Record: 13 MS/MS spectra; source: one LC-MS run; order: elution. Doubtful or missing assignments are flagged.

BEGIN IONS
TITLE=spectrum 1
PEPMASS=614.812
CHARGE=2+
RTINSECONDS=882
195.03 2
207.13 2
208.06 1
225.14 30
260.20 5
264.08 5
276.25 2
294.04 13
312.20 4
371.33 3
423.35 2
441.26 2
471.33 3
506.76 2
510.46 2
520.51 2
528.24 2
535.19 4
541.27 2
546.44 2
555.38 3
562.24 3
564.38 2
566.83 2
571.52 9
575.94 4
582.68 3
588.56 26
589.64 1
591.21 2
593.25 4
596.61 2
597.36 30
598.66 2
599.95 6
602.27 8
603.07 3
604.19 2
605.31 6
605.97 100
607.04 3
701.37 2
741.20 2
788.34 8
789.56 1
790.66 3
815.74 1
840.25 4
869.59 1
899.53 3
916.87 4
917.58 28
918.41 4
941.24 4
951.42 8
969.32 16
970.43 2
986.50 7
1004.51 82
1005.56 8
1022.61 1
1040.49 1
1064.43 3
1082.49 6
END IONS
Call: no peptide assigned
Measured neutral mass: 1227.609 Da

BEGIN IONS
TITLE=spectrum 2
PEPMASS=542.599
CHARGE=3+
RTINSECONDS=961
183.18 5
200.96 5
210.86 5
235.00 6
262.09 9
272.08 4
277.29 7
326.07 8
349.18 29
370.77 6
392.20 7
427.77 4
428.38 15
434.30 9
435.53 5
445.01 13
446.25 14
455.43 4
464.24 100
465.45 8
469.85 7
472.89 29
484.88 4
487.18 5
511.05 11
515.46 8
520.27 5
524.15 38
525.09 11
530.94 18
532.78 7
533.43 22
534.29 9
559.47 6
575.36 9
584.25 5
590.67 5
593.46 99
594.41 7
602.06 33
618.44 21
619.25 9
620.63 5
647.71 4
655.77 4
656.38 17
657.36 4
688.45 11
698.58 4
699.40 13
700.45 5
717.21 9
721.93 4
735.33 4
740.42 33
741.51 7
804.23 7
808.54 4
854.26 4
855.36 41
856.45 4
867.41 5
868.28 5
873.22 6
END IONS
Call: M(+15.99)KEVYAEAEINANK
Confidence: 0.60
Measured neutral mass: 1624.775 Da
Fragment matches: 434.30 [b7++]; 445.01 [y8++]; 446.25 [y4+]; 469.85 [b8++]; 487.18 [b4-NH3+]; 559.47 [y5+]; 688.45 [y6+]; 867.41 [b7+]

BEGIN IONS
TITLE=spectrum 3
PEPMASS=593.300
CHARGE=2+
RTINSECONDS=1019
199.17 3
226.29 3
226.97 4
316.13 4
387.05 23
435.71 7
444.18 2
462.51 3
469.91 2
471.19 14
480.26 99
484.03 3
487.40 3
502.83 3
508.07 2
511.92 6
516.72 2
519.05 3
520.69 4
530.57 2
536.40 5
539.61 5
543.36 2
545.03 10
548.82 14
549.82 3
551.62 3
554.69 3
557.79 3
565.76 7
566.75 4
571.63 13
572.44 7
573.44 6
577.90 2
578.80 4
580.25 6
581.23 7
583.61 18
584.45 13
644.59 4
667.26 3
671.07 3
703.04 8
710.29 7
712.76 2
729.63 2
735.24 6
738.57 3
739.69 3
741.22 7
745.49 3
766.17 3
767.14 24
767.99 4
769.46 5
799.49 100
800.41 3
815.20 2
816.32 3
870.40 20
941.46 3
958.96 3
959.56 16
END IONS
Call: LLC(+57.02)PERTPEA
Confidence: 0.95
Formula: C50H84N14O17S | Explained intensity: 54% | Bonds covered: 5 of 9 | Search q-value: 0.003 | Measured neutral mass: 1184.585 Da | Residues the ladder does not order: P4-R6, P8-E9
Fragment matches: 199.17 [a2+]; 316.13 [y3+]; 387.05 [b3+]; 471.19 [y8-H2O++]; 480.26 [y8++]; 548.82 [b9++]; 769.46 [b6+]; 799.49 [y7+]; 800.41 [y7+ 13C]; 870.40 [b7+]; 941.46 [y8-H2O+]; 959.56 [y8+]

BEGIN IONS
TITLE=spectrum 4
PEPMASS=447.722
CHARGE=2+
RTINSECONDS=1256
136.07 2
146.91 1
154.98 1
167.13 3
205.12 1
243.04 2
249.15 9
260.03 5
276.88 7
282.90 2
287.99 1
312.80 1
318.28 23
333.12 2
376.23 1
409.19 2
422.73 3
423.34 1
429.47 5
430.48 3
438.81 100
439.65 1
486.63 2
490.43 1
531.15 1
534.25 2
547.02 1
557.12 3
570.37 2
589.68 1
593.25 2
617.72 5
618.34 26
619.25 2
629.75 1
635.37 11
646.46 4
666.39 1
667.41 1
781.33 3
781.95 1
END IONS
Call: unassigned
Measured neutral mass: 893.429 Da

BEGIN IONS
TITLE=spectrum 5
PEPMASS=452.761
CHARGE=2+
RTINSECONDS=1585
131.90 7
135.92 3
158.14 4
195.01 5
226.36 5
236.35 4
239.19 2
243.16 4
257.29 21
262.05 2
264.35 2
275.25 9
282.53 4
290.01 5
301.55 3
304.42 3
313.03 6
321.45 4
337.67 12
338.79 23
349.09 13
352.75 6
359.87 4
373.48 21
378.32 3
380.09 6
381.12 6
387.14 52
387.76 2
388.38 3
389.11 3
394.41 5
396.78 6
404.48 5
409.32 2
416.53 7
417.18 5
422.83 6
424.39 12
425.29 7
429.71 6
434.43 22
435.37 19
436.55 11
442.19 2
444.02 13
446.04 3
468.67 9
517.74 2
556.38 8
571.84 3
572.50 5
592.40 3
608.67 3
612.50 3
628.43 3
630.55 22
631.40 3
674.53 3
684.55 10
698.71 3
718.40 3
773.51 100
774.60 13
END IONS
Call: unassigned
Measured neutral mass: 903.507 Da

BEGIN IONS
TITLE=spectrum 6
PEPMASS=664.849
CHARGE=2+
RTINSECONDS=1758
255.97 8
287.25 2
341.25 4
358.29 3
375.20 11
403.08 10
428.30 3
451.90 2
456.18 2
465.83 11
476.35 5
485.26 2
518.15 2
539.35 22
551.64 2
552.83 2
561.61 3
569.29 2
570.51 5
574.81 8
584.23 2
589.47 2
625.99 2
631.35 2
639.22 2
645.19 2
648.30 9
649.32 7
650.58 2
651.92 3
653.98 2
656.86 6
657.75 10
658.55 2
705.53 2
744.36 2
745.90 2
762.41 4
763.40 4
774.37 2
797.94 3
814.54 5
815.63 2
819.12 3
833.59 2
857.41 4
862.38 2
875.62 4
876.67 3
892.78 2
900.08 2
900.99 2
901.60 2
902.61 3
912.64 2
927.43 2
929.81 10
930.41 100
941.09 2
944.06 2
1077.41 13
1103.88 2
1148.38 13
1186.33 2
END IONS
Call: no confident match
Measured neutral mass: 1327.683 Da

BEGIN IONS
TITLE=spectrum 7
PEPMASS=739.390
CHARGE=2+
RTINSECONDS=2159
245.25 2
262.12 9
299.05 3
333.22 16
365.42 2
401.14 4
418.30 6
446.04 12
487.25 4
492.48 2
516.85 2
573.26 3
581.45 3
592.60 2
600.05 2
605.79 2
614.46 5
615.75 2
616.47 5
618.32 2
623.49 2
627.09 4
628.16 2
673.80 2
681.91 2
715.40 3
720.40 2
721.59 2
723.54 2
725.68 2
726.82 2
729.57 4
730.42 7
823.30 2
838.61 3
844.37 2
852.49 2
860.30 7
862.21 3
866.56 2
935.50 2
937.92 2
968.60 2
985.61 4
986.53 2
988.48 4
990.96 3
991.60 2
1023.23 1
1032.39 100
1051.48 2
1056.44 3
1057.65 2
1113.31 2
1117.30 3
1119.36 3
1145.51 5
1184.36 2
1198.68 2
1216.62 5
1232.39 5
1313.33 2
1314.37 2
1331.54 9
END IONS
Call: FNALPEDVQVAFK
Confidence: 0.95
Formula: C69H104N16O20 | Explained intensity: 55% | Bonds covered: 4 of 12 | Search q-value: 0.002 | Protein: 2,3-diketo-L-gulonate-binding periplasmic protein YiaO (yiaO_2, A0A136WDZ7) | Measured neutral mass: 1476.765 Da | Residues the ladder does not order: F1-N2, P5-F12
Fragment matches: 262.12 [b2+]; 333.22 [b3+]; 418.30 [a4+]; 446.04 [b4+]; 573.26 [y10++]; 730.42 [parent-H2O++]; 1032.39 [y9+]; 1145.51 [y10+]; 1216.62 [y11+]; 1331.54 [b12+]

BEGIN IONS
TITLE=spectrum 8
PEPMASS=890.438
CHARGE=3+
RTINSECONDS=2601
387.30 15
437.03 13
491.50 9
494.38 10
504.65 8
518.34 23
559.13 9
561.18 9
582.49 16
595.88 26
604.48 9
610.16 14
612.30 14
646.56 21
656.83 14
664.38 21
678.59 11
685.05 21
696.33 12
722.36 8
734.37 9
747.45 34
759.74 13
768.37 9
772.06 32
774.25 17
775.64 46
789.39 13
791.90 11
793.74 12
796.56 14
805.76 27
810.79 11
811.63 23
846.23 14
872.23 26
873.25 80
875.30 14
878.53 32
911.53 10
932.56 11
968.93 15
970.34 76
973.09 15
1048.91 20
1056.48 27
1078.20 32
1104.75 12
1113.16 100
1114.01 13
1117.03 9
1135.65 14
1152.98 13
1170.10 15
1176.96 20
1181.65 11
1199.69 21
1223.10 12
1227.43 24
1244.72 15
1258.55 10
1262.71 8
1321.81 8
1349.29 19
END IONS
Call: DTDLNTAFEAVGAFNAGKIDETELK
Confidence: 0.65
Measured neutral mass: 2668.292 Da
Fragment matches: 559.13 [b5+]; 734.37 [y6+]; 796.56 [y15++]; 878.53 [b8+]; 968.93 [b19++]; 970.34 [y18++]; 1056.48 [y20++]; 1078.20 [b10+]; 1113.16 [y21++]; 1199.69 [y11-H2O+]; 1227.43 [y23++]

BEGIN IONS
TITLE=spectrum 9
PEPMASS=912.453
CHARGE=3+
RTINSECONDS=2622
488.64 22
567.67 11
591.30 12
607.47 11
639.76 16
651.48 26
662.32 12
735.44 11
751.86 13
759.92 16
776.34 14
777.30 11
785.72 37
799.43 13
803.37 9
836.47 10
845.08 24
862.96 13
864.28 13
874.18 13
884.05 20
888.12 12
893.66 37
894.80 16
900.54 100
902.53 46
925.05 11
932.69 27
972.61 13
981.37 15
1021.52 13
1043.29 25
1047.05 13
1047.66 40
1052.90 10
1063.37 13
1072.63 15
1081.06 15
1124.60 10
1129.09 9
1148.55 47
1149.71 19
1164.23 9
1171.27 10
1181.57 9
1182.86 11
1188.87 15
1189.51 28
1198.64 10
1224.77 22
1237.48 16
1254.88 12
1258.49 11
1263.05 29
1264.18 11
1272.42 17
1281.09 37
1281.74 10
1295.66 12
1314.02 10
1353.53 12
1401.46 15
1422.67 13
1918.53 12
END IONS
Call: unidentified
Measured neutral mass: 2734.337 Da

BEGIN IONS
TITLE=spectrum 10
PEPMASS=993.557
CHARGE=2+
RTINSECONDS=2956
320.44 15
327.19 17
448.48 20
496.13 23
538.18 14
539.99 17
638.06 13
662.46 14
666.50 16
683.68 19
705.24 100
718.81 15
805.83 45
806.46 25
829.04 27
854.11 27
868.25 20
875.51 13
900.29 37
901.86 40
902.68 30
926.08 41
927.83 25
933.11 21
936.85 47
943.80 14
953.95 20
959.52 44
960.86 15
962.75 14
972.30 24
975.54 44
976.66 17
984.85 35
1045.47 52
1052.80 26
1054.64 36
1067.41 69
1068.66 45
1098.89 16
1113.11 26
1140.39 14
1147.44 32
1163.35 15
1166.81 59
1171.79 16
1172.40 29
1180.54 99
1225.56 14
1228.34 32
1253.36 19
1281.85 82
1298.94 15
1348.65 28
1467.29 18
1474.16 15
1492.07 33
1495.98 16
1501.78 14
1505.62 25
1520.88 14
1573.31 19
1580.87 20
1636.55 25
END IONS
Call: not identified
Measured neutral mass: 1985.099 Da

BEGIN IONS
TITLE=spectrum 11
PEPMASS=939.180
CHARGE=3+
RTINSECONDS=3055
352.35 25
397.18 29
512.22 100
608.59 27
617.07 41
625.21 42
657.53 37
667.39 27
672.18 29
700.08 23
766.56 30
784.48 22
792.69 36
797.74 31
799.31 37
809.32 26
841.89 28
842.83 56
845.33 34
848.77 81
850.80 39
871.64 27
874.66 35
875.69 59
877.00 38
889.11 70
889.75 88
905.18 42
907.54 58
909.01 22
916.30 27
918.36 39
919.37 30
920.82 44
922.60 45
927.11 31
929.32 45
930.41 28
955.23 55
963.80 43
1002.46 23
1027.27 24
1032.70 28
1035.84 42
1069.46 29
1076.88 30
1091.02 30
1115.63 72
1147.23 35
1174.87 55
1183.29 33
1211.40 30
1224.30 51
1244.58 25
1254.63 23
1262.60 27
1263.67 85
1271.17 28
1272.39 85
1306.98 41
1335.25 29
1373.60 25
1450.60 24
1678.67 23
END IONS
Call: unidentified
Measured neutral mass: 2814.518 Da

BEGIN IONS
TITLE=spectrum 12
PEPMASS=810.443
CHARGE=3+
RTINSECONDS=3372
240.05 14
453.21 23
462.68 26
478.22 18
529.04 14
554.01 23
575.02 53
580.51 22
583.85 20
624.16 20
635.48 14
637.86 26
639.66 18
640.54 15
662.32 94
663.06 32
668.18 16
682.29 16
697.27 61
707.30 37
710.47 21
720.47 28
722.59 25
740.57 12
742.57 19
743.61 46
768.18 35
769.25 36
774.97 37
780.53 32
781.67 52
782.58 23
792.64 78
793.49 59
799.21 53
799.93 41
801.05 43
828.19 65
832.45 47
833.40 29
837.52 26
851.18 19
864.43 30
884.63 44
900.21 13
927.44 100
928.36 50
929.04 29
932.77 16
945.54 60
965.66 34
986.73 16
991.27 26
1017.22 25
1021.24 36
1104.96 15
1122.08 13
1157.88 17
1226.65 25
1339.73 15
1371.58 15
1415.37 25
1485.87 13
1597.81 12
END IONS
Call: M(+15.99)TLLENILSPQDLIGLSDAELK
Confidence: 0.90
Formula: C106H181N25O37S | Explained intensity: 25% | Bonds covered: 7 of 21 | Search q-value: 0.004 | Protein: 1-deoxy-D-xylulose-5-phosphate synthase (dxs_2, A0A1F2PKH3) | Measured neutral mass: 2428.307 Da | Residues the ladder does not order: M1-L8, S9-D12, S17-A19, E20-K22
Fragment matches: 662.32 [y6+]; 743.61 [y14++]; 799.93 [y15++ or b14++]; 828.19 [b15++]; 832.45 [y8+]; 833.40 [y8+ 13C]; 884.63 [b16++]; 945.54 [y9+]; 1021.24 [b19++]; 1371.58 [b12+]; 1485.87 [y14+]; 1597.81 [b14+]

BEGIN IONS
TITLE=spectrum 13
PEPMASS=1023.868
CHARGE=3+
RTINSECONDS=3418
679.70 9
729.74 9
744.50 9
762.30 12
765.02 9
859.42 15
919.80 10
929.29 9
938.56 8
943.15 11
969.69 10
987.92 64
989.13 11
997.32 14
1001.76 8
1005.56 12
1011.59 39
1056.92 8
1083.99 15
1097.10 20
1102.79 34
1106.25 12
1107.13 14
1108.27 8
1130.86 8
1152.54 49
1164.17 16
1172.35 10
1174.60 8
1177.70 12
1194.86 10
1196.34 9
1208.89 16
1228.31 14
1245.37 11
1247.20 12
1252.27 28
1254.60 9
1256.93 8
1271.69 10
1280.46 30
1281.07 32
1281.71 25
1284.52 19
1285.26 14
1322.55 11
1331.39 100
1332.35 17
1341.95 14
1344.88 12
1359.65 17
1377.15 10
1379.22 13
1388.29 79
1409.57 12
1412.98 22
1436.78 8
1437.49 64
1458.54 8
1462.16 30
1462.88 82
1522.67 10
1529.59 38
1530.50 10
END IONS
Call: APQQVDDFISEEVAPVLEANQDLLTLSK
Confidence: 0.45
Measured neutral mass: 3068.582 Da
Fragment matches: 1102.79 [y10+]; 1344.88 [y12+]; 1359.65 [b12+]; 1458.54 [b13+]; 1462.16 [b27++]; 1529.59 [b14+]; 1530.50 [b14+ 13C]

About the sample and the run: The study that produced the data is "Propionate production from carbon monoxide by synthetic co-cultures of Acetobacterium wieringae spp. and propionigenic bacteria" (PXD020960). Species listed for the study: Acetobacterium wieringae and Anaerotignum neopropionicum DSM 3847. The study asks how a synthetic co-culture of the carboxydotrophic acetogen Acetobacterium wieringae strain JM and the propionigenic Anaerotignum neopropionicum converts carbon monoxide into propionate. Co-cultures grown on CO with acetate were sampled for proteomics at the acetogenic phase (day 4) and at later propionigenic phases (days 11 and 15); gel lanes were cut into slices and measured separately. Sample details: strain: Acetobacterium wieringae strain JM + Anaerotignum neopropionicum DSM 3847; material: cell pellet; treatment: carbon monoxide with 20 mM acetate; medium: basal medium with 1 mM formate, 0.1 g/L yeast extract, 20 mM acetate, CO/N2/CO2 (50:30:20) headspace; time: day 4; extract: SDS lysate, in-gel trypsin digest; fraction: gel slice 2. Digestion of the proteins employed trypsin. MS/MS on LTQ Orbitrap, fragmentation by CID. Fragment masses are of low resolution, good to about 0.5 m/z.